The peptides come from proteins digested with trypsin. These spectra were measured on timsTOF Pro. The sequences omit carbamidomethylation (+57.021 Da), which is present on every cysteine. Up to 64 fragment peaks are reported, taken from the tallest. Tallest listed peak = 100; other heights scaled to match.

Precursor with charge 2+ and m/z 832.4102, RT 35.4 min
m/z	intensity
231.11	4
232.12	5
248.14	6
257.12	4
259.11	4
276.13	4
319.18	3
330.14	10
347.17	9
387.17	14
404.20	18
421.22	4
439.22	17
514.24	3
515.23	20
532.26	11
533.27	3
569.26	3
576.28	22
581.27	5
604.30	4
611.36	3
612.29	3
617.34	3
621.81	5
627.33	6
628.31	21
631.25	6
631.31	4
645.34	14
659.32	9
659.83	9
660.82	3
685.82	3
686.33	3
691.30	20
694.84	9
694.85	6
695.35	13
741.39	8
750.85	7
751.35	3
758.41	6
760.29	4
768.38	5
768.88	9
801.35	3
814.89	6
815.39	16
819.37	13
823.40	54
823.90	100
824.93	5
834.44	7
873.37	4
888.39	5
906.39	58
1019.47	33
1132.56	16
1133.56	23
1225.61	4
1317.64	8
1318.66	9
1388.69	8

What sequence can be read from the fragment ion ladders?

Precursor at m/z 832.4102 and 2+, hence neutral mass 1662.806 Da.

y ladder from the C-terminus, baseline water + proton = 19.018:
y? 439.22: +420.20 = a gap, not read here
y? 576.28: +137.06 = H
y? 691.30: +115.02 = D
y? 819.37: +128.07 = Q
y? 906.39: +87.02 = S
y? 1019.47: +113.08 = L/I
y? 1132.56: +113.09 = L/I
y? 1317.64: +185.08 = maybe A + N, or G + Q; order not shown
y? 1388.69: +71.05 = A
The whole peptide (MH+) lies 275.12 above the last y ion, matching maybe F + Q, or K + M(+15.99); order not shown

The b-ion series, read from the N-terminus, with a start of 1.007 (one proton):
b2 276.13: +275.12 = maybe F + Q, or K + M(+15.99); order not shown
b3 347.17: +71.04 = A
b4 404.20: +57.03 = G
b5 532.26: +128.06 = Q
b6 645.34: +113.08 = L/I
b7 758.41: +113.07 = L/I
b? 1225.61: +467.20 = a gap, not read here
Between the last b ion and the whole peptide (MH+ - H2O): 420.19 = a gap, not read here

Together the steps give [gap 275.12]AGQLLSQDH[gap 420.20], with each open stretch written as its mass. L is written for L/I.

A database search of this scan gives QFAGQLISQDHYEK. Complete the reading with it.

275.12 Da is QF, whose residues add up to 275.127.
420.20 Da is YEK, whose residues add up to 420.201.
Peptide mass: 1662.800 Da (calculated).

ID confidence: 0.99
Labelled peaks: a2 248.14, int AGQ 257.12, b2-NH3 259.11, b2 276.13, b3-NH3 330.14, b3 347.17, b4-NH3 387.17, b4 404.20, y3 439.22, b5-H2O 514.24, b5-NH3 515.23, b5 532.26, y4 576.28, b11-H2O^2 604.30, a6 617.34, y10-H2O^2 621.81, b6-H2O 627.33, b6-NH3 628.31, b6 645.34, y11^2 659.32, b12-H2O^2 685.82, b12-NH3^2 686.33, y5 691.30, b12^2 694.84, b12^2+i 695.35, b7-NH3 741.39, b13-NH3^2 750.85, b7 758.41, y13^2 768.38, y13^2+i 768.88, y6-H2O 801.35, y6 819.37, precursor-H2O^2 823.40, precursor-NH3^2 823.90, y7-H2O 888.39, y7 906.39, y8 1019.47, y9 1132.56, b11 1225.61, y11 1317.64, y12 1388.69